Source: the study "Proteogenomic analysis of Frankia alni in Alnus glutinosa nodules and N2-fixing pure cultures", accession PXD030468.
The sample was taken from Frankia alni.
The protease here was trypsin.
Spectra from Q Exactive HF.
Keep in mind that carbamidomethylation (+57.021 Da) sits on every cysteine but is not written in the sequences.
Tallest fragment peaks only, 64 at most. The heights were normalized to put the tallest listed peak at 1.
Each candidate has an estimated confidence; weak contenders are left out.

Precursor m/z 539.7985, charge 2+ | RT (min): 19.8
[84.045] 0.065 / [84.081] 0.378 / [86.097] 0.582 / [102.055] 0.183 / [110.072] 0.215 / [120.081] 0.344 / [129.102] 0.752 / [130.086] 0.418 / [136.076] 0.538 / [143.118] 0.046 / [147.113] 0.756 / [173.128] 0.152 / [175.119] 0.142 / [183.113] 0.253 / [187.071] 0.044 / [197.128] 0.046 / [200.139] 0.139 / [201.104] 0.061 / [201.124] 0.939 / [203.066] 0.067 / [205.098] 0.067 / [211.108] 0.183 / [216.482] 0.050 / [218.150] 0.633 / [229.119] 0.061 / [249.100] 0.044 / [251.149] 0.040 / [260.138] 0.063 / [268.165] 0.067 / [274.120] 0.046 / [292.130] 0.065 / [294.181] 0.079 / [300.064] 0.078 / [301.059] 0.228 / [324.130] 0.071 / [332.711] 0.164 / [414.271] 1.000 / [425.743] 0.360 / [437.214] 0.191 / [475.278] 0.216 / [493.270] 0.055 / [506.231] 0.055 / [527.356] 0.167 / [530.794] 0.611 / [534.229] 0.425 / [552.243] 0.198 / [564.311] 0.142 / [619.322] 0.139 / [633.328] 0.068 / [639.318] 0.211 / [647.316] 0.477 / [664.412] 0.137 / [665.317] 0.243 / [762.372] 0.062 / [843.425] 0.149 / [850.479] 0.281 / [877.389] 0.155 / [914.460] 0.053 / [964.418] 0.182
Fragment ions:
| m/z | ion |
|---|---|
| 414.271 | y_4 |
| 201.124 | a_2 |
| 147.113 | y_1 |
| 129.102 | y_1-H2O |
| 218.150 | y_2 |
| 530.794 | p-H2O²⁺ |
| 86.097 | imm L/I |
| 647.316 | b_6-H2O |
| 534.229 | b_5-H2O |
| 130.086 | y_1-NH3 |
| 84.081 | imm K-NH3 |
| 425.743 | y_8²⁺ |
| 850.479 | y_8 |
| 475.278 | y_9²⁺ |
| 110.072 | imm H |
| 552.243 | b_5 |
| 437.214 | internal GEHI |
| 102.055 | a_1 |
| 211.108 | b_2-H2O |
| 527.356 | y_5 |
| 332.711 | y_6²⁺ |
| 200.139 | y_2-H2O |
| 664.412 | y_6 |
| 324.130 | internal GEH |
| 268.165 | internal PVA |
| 84.045 | imm E-H2O |
| 762.372 | b_7 |
| 229.119 | b_2 |
| 197.128 | internal PV |
| 187.071 | internal GE |
| 251.149 | internal HI |
Call: EVGEHIPVAK, probability 0.99
Mods: none | Chemical formula: C48H79N13O15 | Intensity explained: 72% | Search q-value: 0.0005